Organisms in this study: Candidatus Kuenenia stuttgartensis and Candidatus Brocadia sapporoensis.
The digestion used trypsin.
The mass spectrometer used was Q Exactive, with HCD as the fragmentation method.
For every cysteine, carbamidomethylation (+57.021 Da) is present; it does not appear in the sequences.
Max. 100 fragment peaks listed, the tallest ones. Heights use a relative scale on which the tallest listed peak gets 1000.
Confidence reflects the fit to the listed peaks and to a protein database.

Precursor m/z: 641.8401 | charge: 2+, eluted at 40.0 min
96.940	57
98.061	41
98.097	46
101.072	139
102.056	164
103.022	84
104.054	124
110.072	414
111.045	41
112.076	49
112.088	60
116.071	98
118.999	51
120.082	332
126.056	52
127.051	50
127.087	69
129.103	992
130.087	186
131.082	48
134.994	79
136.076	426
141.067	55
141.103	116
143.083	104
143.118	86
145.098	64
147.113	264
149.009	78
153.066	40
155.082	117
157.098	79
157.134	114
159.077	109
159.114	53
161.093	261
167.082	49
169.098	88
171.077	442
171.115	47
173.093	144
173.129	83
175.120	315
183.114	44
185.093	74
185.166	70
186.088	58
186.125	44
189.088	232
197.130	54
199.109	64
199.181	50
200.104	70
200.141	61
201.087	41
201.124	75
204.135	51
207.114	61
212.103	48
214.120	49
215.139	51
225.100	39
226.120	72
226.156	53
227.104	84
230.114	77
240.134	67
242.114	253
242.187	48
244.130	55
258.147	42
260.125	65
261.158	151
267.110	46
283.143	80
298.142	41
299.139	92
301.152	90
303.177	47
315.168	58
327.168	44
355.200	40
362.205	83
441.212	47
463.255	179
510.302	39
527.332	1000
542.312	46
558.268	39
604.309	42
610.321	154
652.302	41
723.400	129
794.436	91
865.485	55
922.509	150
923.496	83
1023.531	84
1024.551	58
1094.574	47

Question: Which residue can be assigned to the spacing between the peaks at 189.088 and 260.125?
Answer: The difference is 71.037, which corresponds to alanine (A), residue mass 71.037.

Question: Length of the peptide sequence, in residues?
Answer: A total of 13 residues.

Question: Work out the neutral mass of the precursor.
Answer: The neutral mass is 1281.666 Da, from (m/z − 1.00728) × 2.

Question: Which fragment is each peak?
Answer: 147.113 is y1 | 261.158 is y2 | 362.205 is y3 | 463.255 is y4 | 610.321 is y5 | 723.400 is y6 | 794.436 is y7 | 865.485 is y8 | 922.509 is y9 | 1023.531 is y10 | 1094.574 is y11 | 189.088 is b2 | 260.125 is b3 | 129.103 is y1-H2O | 130.087 is y1-NH3 | 244.130 is y2-NH3 | 171.077 is b2-H2O | 242.114 is b3-H2O | 161.093 is a2 | 200.104 is internal-GAA | 212.103 is internal-ATG-H2O | 230.114 is internal-ATG | 301.152 is internal-ATGA | 120.082 is imm(F)

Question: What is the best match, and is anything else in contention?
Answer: TSATGAALFTTNK
Est. probability: 0.99

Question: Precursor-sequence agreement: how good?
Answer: Theoretical m/z = 641.8355, thus error = +7.1 ppm.